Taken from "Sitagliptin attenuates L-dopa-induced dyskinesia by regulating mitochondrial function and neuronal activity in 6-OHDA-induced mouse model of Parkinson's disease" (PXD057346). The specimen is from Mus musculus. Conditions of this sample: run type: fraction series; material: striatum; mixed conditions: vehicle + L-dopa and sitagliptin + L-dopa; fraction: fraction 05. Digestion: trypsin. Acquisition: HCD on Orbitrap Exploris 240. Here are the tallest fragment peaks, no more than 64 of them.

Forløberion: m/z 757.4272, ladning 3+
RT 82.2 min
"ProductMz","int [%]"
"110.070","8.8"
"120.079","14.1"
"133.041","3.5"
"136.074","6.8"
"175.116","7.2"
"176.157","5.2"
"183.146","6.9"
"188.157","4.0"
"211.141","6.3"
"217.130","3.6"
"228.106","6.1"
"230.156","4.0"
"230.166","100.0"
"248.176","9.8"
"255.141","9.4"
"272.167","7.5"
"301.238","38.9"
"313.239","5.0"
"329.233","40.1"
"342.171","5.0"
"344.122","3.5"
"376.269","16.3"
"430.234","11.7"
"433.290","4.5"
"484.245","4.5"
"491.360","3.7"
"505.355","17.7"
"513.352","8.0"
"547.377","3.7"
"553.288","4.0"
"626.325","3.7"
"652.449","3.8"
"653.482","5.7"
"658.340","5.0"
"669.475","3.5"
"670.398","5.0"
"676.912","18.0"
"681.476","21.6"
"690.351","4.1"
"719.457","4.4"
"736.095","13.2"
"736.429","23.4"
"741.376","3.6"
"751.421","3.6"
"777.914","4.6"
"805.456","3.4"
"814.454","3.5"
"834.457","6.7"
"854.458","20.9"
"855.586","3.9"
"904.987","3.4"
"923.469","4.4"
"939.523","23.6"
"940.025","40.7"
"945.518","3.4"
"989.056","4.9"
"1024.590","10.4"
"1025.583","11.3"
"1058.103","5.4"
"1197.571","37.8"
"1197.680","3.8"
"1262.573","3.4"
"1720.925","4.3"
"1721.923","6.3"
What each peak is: y1 +R = 175.116, y2 +P = 272.167, y4 +AS = 430.234, y6 +VE = 658.340, b1 +[TMT6plex]-V = 329.233, b4 +PIL = 652.449, b5(2+) +K[TMT6plex] = 505.355, b8(2+) +PMD = 676.912, y2-17 = 255.141, y3-17 = 342.171, y7-64 = 741.376, y8-64 = 854.458, y11-64 = 1197.571, a1 = 301.238, parent-64(3+) = 736.095, parent-18(3+) = 751.421, internal PMD = 344.122, internal PILK[TMT6plex] = 681.476, intact tag = 230.166, parent-64(3+) iso1 = 736.429
Candidate peptides:
#1 [TMT6plex]-VPILK[TMT6plex]PMDLM[Oxidation]VEASPR, 95%
Modifications: a TMT 6/10/11-plex tag on the N-terminus, a TMT 6/10/11-plex tag on K5 and oxidation on M10; Chemical formula: C96[13C]8H178N22[15N]2O27S2; Mass error: -15.2 ppm; Intensity explained: 56%; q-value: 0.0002; Protein match: Serine/threonine-protein phosphatase 2A 55 kDa regulatory subunit B delta isoform (Ppp2r2d, Q925E7); Residues: 160-175; Measured neutral mass: 2269.260 Da; Stretches of unproven order: P2-L4, P6-D8, L9-M10, V11-E12, A13-S14